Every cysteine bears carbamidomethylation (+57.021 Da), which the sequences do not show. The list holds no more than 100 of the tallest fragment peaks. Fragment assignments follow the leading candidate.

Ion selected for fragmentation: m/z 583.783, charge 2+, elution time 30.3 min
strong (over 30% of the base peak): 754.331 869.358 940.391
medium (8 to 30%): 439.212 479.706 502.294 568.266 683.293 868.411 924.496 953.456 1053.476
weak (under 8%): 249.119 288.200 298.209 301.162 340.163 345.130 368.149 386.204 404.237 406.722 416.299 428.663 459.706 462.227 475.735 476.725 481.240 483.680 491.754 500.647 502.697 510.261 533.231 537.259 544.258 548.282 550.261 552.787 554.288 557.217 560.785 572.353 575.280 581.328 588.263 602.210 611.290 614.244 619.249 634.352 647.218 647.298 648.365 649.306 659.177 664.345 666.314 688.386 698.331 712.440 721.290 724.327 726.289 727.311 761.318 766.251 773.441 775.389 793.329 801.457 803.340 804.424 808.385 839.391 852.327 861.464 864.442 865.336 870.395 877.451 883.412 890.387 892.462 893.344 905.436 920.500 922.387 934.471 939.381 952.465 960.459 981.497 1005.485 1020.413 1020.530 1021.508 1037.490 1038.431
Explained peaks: y4 = 568.27, y5 = 683.29, y6 = 754.33, y7 = 869.36, y8 = 940.39, y9 = 1053.48, b3 = 298.21, y4-H2O = 550.26, y7-NH3 = 852.33, y8-H2O = 922.39
Likeliest peptide: LIADADETYR
ID confidence: very high
Alternative assignments: nothing close
PTMs: none | Molecular formula: C50H79N13O19 | Calculated monoisotopic mass: 1165.5615 Da | Bonds covered: 6 of 9 | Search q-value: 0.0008

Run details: Proteins were subjected to digestion with trypsin. Tandem mass spectra were obtained on timsTOF Pro.